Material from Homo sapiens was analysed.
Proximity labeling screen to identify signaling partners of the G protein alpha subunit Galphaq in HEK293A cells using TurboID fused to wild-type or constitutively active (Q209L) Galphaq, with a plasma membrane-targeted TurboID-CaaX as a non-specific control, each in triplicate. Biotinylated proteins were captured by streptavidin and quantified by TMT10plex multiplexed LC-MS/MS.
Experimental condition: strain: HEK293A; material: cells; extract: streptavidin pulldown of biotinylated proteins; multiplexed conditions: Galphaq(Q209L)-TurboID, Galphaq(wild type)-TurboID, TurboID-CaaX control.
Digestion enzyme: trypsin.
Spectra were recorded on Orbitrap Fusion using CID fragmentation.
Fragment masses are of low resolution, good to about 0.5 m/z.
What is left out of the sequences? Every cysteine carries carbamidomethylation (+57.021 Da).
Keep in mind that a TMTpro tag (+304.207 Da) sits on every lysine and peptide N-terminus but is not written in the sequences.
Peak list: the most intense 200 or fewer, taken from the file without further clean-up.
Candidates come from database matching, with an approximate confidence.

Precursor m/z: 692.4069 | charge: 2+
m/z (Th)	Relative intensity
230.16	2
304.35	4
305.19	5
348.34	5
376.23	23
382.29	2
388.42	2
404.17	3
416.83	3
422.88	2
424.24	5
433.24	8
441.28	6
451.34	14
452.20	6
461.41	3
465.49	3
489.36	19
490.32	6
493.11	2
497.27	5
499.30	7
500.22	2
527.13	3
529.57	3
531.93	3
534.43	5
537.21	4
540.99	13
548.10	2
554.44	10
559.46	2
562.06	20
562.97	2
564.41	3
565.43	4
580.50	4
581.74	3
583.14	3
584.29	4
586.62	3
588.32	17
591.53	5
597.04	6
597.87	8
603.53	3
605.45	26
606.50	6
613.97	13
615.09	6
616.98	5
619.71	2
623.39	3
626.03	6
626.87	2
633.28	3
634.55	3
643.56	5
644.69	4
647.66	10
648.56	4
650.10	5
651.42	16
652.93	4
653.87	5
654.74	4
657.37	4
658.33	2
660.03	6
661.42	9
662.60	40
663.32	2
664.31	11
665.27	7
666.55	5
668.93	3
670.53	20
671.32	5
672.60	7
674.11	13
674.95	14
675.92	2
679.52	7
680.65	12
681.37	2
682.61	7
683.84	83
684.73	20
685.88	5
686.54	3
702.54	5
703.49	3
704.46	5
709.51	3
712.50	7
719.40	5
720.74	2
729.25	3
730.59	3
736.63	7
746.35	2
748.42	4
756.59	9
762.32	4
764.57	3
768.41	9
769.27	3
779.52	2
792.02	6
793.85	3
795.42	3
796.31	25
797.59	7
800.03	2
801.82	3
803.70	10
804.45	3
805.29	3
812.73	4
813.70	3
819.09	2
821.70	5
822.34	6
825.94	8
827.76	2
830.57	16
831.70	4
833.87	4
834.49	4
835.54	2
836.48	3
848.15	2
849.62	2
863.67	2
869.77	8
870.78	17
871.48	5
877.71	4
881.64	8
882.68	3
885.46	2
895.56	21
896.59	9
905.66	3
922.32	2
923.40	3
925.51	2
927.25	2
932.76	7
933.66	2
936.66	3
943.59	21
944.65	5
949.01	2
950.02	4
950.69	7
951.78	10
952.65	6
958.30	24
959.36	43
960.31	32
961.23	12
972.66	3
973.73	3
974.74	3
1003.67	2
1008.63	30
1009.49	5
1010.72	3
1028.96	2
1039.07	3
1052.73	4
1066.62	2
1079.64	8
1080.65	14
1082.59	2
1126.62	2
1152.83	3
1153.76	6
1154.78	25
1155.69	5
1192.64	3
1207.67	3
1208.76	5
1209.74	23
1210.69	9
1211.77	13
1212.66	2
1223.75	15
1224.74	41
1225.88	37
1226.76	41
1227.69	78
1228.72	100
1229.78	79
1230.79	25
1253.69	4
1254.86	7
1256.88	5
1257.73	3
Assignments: 441.28 y3, 554.44 y4, 796.31 y6, 895.56 y7, 1008.63 y8, 376.23 b1, 489.36 b2, 588.32 b3, 702.54 b4, 830.57 b5, 943.59 b6, 1080.65 b7, 540.99 b7++, 1209.74 b8, 664.31 y5-H2O, 683.84 parent-H2O++, 490.32 b2 isotope, 703.49 b4 isotope, 831.70 b5 isotope, 896.59 y7 isotope, 944.65 b6 isotope, 1009.49 y8 isotope, 1210.69 b8 isotope
ID: ALVNQLHER
Confidence in the match: 0.99
Formula: C54[13C]7H103N17[15N]2O17
Calculated mass: 1382.7955 Da
Protein match: Methylcrotonoyl-CoA carboxylase beta chain, mitochondrial (MCCC2, Q9HCC0)
Species: Homo sapiens
Measured neutral mass: 1382.799 Da